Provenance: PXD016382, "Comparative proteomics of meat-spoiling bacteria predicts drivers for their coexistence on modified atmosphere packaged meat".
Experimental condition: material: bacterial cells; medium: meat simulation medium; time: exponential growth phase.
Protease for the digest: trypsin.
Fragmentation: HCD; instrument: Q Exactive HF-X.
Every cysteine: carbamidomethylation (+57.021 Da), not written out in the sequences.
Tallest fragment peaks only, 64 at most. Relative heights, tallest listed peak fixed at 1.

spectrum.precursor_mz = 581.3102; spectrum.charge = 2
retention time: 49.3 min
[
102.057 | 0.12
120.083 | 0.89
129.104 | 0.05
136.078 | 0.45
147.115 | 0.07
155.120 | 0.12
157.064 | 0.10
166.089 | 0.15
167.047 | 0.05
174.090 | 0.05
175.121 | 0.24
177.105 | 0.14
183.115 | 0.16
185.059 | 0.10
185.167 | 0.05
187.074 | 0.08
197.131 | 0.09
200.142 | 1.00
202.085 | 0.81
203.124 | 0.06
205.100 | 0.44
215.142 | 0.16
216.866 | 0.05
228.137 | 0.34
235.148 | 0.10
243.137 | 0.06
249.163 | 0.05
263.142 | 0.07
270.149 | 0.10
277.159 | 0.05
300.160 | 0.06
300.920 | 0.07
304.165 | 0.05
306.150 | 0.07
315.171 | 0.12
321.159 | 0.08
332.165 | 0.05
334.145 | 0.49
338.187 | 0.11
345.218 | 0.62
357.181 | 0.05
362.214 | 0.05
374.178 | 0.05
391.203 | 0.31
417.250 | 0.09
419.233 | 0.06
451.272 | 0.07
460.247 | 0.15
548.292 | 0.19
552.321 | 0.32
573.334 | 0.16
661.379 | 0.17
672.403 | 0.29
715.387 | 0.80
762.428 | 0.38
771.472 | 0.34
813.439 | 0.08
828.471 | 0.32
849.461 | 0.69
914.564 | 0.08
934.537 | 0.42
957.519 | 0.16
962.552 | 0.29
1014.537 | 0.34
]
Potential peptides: {"FGEIYTIYR": "99%"}
Modified residues: none
Molecular formula: C56H80N12O15
Theoretical neutral mass: 1160.5866 Da
Mass error: +16.5 ppm
Matched intensity: 37%
Backbone bonds with an ion: 8 of 8
Protein match: Lipid II isoglutaminyl synthase (glutamine-hydrolyzing) subunit MurT (murT, A0A5F0MXP9)
Protein positions: 144-152
Measured neutral mass: 1160.606 Da
Order not fixed by the main ion series: none
Identified fragments: {"102.06": "E immonium", "120.08": "F immonium", "136.08": "Y immonium", "175.12": "y1", "177.11": "a2", "205.10": "b2", "300.16": "internal GEI", "306.15": "a3", "321.16": "y2-NH3", "334.15": "b3", "338.19": "y2", "451.27": "y3", "552.32": "y4", "715.39": "y5", "828.47": "y6", "957.52": "y7", "1014.54": "y8"}
Probably mixed in: NLYVVIDPTK, charge 2, m/z 581.34; its peaks: y1 147.12, b2 228.14, y3 345.22, b3 391.20, y4 460.25, y5 573.33, y6 672.40, y7 771.47, y8 934.54